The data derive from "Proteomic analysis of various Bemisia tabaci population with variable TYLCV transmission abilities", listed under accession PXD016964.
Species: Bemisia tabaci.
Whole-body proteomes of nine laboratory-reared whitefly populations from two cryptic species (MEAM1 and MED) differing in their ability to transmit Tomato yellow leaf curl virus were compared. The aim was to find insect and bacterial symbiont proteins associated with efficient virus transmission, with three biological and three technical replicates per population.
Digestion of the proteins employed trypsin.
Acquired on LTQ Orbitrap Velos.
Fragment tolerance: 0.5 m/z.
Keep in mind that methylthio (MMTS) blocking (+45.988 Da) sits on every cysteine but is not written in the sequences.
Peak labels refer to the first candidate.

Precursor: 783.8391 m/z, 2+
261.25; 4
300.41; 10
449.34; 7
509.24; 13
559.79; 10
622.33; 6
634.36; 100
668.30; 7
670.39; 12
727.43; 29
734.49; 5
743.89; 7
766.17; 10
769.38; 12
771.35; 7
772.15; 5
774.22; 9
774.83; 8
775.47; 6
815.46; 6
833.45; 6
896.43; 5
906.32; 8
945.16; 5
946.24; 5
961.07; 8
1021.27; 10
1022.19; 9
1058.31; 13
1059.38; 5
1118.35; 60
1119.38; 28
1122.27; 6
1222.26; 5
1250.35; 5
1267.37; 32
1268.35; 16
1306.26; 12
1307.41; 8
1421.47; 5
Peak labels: 261.25 y(2) +NK, 509.24 y(4) +CV, 622.33 y(5) +I, 769.38 y(6) +F, 906.32 y(7) +H, 1021.27 y(8) +D, 1118.35 y(9) +P, 559.79 y(9)(2+), 1267.37 y(10) +C, 634.36 y(10)(2+), 727.43 y(11)(2+) +W, 945.16 b(7), 1058.31 b(8) +I, 1306.26 b(10) +CV, 1250.35 y(10)-NH3, 774.83 parent-H2O(2+), 1059.38 b(8) 13C, 1119.38 y(9) 13C, 1268.35 y(10) 13C, 1307.41 b(10) 13C
Peptide call: IWCPDHFICVNK
Confidence in the match: 99%
Alternative assignments: -
Mods: only the fixed ones
Monoisotopic mass: 1565.6652 Da
Precursor error: -1.0 ppm
Explained intensity: 73%
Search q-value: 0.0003
Protein: PDZ and LIM domain protein Zasp (BEMITA_LOCUS6329, A0A9P0CF36)
Species: Bemisia tabaci
Order taken from the database: C9-V10, N11-K12